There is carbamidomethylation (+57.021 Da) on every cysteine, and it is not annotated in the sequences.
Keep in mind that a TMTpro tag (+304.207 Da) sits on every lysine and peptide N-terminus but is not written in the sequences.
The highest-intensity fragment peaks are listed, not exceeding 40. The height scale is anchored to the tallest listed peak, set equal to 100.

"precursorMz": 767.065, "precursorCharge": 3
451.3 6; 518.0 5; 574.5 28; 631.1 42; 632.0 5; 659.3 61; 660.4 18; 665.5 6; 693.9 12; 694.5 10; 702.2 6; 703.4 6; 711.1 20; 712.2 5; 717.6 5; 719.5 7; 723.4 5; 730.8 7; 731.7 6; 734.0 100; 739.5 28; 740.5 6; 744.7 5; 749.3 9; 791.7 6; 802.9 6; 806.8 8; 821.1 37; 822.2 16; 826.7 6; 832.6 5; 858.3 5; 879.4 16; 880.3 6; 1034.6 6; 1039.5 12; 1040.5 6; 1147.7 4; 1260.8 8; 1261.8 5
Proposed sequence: LMGILSDLLCGYPEGGGSR (90%)
PTMs: only the fixed ones; Monoisotopic mass: 2298.1673 Da; Bond coverage: 8 of 18; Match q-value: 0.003; Source protein: Retinal-specific phospholipid-transporting ATPase ABCA4 (ABCA4, P78363); Protein positions: 315-333; Organism: Homo sapiens; Precursor neutral mass: 2298.173 Da
Identified fragments: 734.0: y14++; 659.3: y7; 631.1: b9++; 821.1: b12++; 574.5: b8++; 739.5: b11++; 711.1: b10++; 660.4: y7 M+1; 879.4: y9; 1039.5: y10; 1260.8: b9; 719.5: b4; 880.3: y9 M+1; 1040.5: y10 M+1; 1034.6: b7; 832.6: b5; 1261.8: b9 M+1; 1147.7: b8

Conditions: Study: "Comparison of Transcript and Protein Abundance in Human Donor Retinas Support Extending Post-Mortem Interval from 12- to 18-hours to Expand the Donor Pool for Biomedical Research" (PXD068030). The specimen is from Homo sapiens. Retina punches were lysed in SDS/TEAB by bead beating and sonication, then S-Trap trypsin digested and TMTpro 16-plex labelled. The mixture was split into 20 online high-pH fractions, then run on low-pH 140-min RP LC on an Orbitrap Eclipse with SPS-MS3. Recorded for this sample: material: retina (macular punch inferior to fovea); mixed in multiplex: post-mortem interval 12 h and 18 h, 7 donors; fraction: high pH fraction 40% acetonitrile. Enzyme used for proteolysis: trypsin. Spectra were acquired by CID fragmentation; the instrument was Orbitrap Eclipse. Low-resolution MS/MS; allow 0.5 m/z on fragment masses.